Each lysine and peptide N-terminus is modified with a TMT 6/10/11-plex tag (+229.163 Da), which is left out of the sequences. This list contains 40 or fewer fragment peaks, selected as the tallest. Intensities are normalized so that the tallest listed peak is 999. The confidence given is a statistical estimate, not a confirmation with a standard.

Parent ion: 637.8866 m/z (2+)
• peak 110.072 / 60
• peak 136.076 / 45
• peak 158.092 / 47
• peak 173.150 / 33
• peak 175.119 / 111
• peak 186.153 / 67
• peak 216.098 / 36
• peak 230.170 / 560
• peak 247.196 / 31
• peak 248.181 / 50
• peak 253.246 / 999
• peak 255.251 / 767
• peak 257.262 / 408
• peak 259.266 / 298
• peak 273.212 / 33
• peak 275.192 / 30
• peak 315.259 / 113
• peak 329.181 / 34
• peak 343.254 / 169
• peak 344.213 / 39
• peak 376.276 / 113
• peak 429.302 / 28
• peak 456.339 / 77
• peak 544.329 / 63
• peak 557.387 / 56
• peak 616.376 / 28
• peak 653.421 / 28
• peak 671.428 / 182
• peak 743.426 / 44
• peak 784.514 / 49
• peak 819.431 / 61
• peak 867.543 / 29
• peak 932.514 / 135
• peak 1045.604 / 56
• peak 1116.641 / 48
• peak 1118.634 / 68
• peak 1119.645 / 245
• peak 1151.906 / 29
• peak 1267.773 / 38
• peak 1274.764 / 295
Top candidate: LITNLTQSR - 0.99
Calculated mass: 1273.7557 Da
Precursor error: +2.3 ppm
Cleavages seen: 6 of 8
From protein: Clustered mitochondria protein homolog (KIW84_055727, A0A9D4WYM1)
Location: 888-896
Precursor neutral mass: 1273.759 Da
Order taken from the database: T6-S8
Ions assigned: y1-NH3+ 158.092 | y1+ 175.119 | tag ion 230.170 | a1+ 315.259 | b1+ 343.254 | b2+ 456.339 | b3+ 557.387 | b4-H2O+ 653.421 | b4+ 671.428 | b5+ 784.514 | y7+ 819.431 | b6-H2O+ 867.543 | y8+ 932.514 | p+ 1274.764

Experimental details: Material from Lathyrus oleraceus subsp. oleraceus was analysed. Protein isolate from pea seeds, TMT labelling, fractionation into 8 fractions per plex, LC-MS/MS on Q Exactive. Sample details: material: seed protein isolate. Proteolytic enzyme: trypsin. For these measurements the instrument was Q Exactive.